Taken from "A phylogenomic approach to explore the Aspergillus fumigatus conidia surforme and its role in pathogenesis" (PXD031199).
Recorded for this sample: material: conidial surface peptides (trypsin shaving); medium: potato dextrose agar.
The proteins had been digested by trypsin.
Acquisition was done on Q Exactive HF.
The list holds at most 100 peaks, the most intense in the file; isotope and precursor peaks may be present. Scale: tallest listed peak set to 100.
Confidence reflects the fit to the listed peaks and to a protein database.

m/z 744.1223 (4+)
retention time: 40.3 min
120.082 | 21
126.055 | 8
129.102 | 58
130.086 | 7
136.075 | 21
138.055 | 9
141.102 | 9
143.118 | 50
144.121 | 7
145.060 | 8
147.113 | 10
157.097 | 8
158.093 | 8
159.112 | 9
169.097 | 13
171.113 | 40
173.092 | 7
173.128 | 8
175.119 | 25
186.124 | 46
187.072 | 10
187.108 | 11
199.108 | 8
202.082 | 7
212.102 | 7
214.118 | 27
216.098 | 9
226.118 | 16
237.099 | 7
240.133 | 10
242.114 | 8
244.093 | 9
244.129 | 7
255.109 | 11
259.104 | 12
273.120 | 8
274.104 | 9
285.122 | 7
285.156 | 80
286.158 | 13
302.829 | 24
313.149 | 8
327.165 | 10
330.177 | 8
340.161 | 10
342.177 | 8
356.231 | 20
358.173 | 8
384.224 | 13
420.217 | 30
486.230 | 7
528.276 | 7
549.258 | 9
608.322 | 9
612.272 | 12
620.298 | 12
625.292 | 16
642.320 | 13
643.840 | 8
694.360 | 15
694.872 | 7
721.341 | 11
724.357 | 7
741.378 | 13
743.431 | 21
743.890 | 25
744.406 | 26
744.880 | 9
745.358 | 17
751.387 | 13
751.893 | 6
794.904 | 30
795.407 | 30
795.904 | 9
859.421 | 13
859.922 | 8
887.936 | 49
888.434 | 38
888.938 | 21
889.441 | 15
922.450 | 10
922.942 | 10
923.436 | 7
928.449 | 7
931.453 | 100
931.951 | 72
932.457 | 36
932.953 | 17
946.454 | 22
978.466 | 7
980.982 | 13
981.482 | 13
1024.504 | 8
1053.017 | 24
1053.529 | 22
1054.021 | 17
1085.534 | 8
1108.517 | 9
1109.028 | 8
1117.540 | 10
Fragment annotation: 175.119 [y1 +R], 420.217 [y4 +SSA], 549.258 [y5 +E], 620.298 [y6 +A], 721.341 [y7 +T], 946.454 [y10 +GPA], 608.322 [y12^2+ +LR], 643.840 [y13^2+ +A], 694.360 [y14^2+ +T], 751.387 [y15^2+ +N], 794.904 [y16^2+ +S], 859.421 [y17^2+ +E], 887.936 [y18^2+ +G], 931.453 [y19^2+ +S], 980.982 [y20^2+ +V], 1024.504 [y21^2+ +S], 1053.017 [y22^2+ +G], 171.113 [b2 +AV], 285.156 [b3 +N], 384.224 [b4 +V], 528.276 [b6 +GS], 642.320 [b8 +GG], 741.378 [b9 +V], 158.093 [y1-17], 928.449 [y10-18], 1085.534 [y11-17], 922.450 [y19-18^2+], 1108.517 [y23-17^2+], 625.292 [b8-17], 724.357 [b9-17], 143.118 [a2], 356.231 [a4], 129.102 [internal VG-28], 141.102 [internal PA-28], 145.060 [internal GS], 157.097 [internal VG], 159.112 [internal SV-28], 169.097 [internal PA], 173.092 [internal TA], 186.124 [internal VN-28], 187.072 [internal GE], 187.108 [internal SV], 202.082 [internal SN], 214.118 [internal VN], 216.098 [internal NT], 226.118 [internal GPA], 244.129 [internal VGS], 255.109 [internal QGS-18], 259.104 [internal GSGG], 273.120 [internal QGS], 274.104 [internal SGE], 327.165 [internal GPAT], 342.177 [internal GGVQ], 358.173 [internal NVGS], 144.121 [a2 M+1], 286.158 [b3 M+1], 751.893 [y15^2+ M+1], 795.407 [y16^2+ M+1], 795.904 [y16^2+ M+2], 859.922 [y17^2+ M+1], 888.434 [y18^2+ M+1], 888.938 [y18^2+ M+2], 889.441 [y18^2+ M+3], 931.951 [y19^2+ M+1], 932.457 [y19^2+ M+2], 932.953 [y19^2+ M+3], 981.482 [y20^2+ M+1], 1109.028 [y23-17^2+ M+1]
Ranking:
1. AVNVGSGGVQGSVSGESNTALRGPATAESSAR [0.99]
Modifications: none; Formula: C119H201N41O48; Observed mass: 2972.460 Da